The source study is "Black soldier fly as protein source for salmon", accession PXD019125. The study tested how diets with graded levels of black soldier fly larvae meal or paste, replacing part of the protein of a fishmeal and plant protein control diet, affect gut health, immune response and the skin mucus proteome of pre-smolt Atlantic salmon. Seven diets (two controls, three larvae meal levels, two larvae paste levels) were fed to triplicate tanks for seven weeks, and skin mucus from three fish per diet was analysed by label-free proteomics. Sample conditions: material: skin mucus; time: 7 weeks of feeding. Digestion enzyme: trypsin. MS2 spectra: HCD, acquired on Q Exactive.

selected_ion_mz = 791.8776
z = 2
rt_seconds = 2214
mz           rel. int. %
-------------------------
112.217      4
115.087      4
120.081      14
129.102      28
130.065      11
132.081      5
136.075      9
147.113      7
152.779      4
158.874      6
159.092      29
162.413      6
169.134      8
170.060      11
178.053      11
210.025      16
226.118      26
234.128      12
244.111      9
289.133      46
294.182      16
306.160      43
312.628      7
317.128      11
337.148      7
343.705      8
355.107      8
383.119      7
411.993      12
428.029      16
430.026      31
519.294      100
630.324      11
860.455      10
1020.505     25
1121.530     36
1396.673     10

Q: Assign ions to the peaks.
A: imm(F) = 120.08, y1-H2O+ = 129.10, y1+ = 147.11, imm(W) = 159.09, int. QP = 226.12, y2+ = 294.18, a2+ = 306.16, y4+ = 519.29, y5-NH3+ = 630.32, y8+ = 1020.51, y11+ = 1396.67

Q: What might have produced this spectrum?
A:
#1 WFQTC[Carbamidomethyl]VNQPQFK (very strong)